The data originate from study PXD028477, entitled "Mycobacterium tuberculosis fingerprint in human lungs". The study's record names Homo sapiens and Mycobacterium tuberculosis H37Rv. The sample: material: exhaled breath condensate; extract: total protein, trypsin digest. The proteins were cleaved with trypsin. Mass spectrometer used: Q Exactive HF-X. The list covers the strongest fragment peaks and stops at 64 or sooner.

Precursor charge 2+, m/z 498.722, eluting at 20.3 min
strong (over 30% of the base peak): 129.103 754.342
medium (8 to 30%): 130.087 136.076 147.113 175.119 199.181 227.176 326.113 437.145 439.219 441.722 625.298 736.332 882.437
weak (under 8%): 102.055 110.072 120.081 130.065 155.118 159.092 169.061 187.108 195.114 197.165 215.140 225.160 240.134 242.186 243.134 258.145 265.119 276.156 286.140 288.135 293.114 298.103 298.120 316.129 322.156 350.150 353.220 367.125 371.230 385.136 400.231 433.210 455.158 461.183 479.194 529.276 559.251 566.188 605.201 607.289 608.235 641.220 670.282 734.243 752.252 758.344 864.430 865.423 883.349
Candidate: LLEGEEC[+47.9847]R
Certainty: highly likely, 90%
Share of listed intensity explained: 24%
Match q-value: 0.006
Precursor neutral mass: 995.429 Da
Stretches of unproven order: G4-E5
Fragment assignments: {"102.06": "imm. E", "175.12": "y1", "199.18": "a2", "227.18": "b2", "326.11": "y2", "437.15": "y3-H2O", "455.16": "y3", "566.19": "y4-H2O", "641.22": "y5", "752.25": "y6-H2O", "883.35": "y7"}